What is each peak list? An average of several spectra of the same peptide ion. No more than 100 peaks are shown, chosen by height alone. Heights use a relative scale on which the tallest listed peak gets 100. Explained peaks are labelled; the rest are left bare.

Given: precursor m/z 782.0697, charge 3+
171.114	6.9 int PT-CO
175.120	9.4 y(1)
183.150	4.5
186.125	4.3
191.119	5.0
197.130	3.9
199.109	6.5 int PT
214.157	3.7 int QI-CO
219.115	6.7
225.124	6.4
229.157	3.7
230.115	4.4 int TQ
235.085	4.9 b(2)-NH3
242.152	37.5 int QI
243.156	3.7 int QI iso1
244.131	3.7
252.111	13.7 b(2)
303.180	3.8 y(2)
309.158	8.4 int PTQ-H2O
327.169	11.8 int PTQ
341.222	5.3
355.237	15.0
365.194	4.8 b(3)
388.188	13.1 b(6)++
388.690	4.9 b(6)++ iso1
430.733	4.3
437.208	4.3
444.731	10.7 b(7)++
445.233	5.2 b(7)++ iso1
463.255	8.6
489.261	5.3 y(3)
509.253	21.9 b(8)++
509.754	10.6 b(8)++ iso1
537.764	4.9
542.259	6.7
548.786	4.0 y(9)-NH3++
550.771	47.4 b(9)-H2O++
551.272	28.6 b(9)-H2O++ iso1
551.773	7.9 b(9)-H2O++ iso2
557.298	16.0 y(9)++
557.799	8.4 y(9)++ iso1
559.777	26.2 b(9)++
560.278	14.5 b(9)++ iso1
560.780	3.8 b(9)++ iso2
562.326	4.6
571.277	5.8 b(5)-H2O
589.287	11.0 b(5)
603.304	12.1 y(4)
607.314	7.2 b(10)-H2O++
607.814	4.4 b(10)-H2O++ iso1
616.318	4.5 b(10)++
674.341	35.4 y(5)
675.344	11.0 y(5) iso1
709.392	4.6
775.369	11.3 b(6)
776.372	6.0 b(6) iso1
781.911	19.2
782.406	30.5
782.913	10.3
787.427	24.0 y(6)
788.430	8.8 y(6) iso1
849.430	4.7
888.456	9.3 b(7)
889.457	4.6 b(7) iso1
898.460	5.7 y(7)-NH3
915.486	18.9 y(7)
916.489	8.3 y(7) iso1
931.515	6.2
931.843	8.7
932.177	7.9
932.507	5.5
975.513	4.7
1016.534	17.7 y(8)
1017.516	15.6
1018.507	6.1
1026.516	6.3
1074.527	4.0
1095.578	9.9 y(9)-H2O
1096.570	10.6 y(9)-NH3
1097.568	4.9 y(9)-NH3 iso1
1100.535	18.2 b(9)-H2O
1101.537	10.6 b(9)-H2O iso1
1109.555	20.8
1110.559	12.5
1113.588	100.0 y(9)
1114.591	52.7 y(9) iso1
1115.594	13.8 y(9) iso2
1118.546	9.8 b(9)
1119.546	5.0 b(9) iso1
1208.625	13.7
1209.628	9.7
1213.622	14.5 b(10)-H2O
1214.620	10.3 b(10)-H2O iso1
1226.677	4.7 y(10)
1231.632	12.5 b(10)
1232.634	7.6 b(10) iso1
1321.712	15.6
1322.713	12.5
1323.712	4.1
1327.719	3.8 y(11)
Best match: NHLSHWLETLPTQIANWQR
Confidence in the match: high
Modifications: none
Molecular formula: C106H158N32O29
Calculated mass: 2343.1872 Da
Backbone bonds with an ion: 16 of 18
Order taken from the database: N1-H2, S4-H5

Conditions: Sample source (organism): Escherichia coli. Acquired with HCD fragmentation.